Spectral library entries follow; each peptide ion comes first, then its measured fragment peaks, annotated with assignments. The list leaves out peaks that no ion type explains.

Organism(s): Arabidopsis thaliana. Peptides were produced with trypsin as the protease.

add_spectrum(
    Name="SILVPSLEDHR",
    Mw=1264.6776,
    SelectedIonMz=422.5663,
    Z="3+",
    peakList=[
    (173.1277, 999, "a2"),
    (175.1186, 591, "y1"),
    (197.1279, 174, "VP internal"),
    (199.1794, 460, "IL-CO internal"),
    (201.1232, 291, "b2"),
    (227.1739, 165, "IL internal"),
    (312.1765, 478, "y2"),
    (756.3560, 181, "y6"),
    (853.4124, 266, "y7")
]
)
Confidence: very strong

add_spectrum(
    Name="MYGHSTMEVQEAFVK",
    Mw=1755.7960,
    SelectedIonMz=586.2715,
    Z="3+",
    peakList=[
    (147.1122, 303, "y1"),
    (246.1796, 290, "y2"),
    (267.1143, 393, "a2"),
    (348.1511, 179, "EAF internal"),
    (352.1928, 270, "y6-H2O 2+"),
    (393.2508, 227, "y3"),
    (464.2851, 416, "y4"),
    (489.1931, 225, "b4"),
    (593.3262, 620, "y5"),
    (677.2653, 348, "b6"),
    (703.3485, 169, "y12 2+"),
    (704.3572, 432, "y6-NH3"),
    (721.3827, 999, "y6"),
    (802.4376, 195, "y7-H2O"),
    (808.3144, 248, "b7"),
    (813.3832, 245, "y14 2+"),
    (820.4457, 529, "y7"),
    (937.3499, 999, "b8"),
    (949.4980, 251, "y8")
]
)
Confidence: very strong

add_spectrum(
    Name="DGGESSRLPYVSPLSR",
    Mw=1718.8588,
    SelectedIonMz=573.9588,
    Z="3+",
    peakList=[
    (145.0606, 65, "a2"),
    (173.0550, 179, "b2"),
    (175.1185, 134, "y1"),
    (187.0701, 50, "GE internal"),
    (230.0765, 179, "b3"),
    (236.6467, 131, "y4 2+"),
    (280.1636, 71, "y5 2+"),
    (375.2347, 71, "y3"),
    (450.2154, 105, "b9 2+"),
    (459.7549, 45, "y8 2+"),
    (472.2876, 432, "y4"),
    (559.3193, 536, "y5"),
    (637.8646, 222, "y11 2+"),
    (658.3896, 316, "y6"),
    (681.3806, 999, "y12 2+"),
    (689.2886, 147, "b7"),
    (745.9028, 260, "y13 2+"),
    (774.4096, 370, "y14 2+"),
    (802.3697, 135, "b8"),
    (802.9241, 53, "y15 2+"),
    (821.4486, 159, "y7"),
    (918.5034, 183, "y8"),
    (1034.4869, 48, "a10"),
    (1044.4812, 44, "b10-H2O"),
    (1062.4857, 236, "b10")
]
)
Confidence: very strong